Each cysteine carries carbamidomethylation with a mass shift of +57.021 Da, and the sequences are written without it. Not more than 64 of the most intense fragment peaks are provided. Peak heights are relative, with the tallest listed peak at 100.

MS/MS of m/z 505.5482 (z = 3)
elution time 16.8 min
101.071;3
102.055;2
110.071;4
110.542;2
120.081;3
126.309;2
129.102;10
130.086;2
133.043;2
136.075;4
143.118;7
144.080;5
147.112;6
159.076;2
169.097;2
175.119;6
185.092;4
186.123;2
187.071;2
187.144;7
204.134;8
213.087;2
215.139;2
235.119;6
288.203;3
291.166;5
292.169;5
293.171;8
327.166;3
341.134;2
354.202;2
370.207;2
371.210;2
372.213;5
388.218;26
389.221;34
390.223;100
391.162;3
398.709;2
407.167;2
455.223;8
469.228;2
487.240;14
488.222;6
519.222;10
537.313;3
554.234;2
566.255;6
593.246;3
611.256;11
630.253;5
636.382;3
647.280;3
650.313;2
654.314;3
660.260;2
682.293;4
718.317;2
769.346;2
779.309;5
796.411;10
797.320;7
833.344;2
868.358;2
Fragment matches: 147.112 [y1+], 391.162 [y3+], 519.222 [y5+], 647.280 [y6+], 718.317 [y7+], 833.344 [y8+], 235.119 [b2+], 407.167 [b4+], 554.234 [b5+], 611.256 [b6+], 682.293 [b7+], 797.320 [b8+], 868.358 [b9+], 129.102 [y1-H2O+], 130.086 [y1-NH3+], 327.166 [y3-CH4SO+], 455.223 [y5-CH4SO+], 630.253 [y6-NH3+], 769.346 [y8-CH4SO+], 593.246 [b6-H2O+], 779.309 [b8-H2O+], 101.071 [Q immonium], 110.071 [H immonium], 120.081 [F immonium]
Call: HPGDFGADAQGAM(+15.99)N(-17.03)K
Confidence: 75%
Neutral mass: 1513.623 Da

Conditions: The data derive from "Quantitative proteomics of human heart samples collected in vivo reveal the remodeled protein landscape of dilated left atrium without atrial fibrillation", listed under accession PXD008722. Material from Homo sapiens was analysed. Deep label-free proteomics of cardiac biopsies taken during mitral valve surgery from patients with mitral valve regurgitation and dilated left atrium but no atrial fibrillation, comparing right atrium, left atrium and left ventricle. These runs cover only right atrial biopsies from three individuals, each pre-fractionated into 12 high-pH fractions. Conditions of this sample: material: right atrium biopsy; clinical group: mitral valve regurgitation; fraction: 3. Proteolysis was carried out with trypsin. For these measurements the instrument was Q Exactive and fragmentation was done by HCD.